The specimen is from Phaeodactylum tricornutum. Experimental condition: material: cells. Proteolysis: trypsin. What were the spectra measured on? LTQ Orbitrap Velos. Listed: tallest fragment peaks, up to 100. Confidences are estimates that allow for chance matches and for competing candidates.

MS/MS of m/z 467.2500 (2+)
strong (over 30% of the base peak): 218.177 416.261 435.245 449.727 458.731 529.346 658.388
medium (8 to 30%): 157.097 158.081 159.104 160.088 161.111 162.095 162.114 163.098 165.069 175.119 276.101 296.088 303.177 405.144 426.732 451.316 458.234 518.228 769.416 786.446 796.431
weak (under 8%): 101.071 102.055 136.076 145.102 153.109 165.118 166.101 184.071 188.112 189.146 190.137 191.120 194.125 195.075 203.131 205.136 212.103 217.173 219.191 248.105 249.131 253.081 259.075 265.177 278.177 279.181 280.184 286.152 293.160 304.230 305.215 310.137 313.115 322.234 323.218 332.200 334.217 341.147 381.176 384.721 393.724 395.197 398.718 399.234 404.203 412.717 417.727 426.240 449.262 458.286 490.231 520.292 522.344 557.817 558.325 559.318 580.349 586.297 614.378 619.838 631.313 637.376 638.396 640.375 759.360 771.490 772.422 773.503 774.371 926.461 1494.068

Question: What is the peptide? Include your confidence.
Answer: M(+15.99)QELLQR, 99%

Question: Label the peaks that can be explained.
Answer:
175.119,y1
303.177,y2
416.261,y3
529.346,y4
265.177,y4^2
658.388,y5
786.446,y6
393.724,y6^2
276.101,b2
405.144,b3
518.228,b4
631.313,b5
286.152,y2-17
399.234,y3-17
640.375,y5-18
769.416,y6-17
384.721,y6-18^2
212.103,b2-64
259.075,b2-17
341.147,b3-64
248.105,a2
490.231,a4
435.245,parent-64^2
458.731,parent-17^2
101.071,immonium Q
102.055,immonium E

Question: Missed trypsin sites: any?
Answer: Zero.

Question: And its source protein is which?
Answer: Heat shock protein Hsp90 (HSP90, B7GEF7), residues 247 to 253.

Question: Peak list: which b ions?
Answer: b2, b3, b4 and b5.

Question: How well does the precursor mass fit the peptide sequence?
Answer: Computed m/z 467.2448, giving +11.2 ppm error.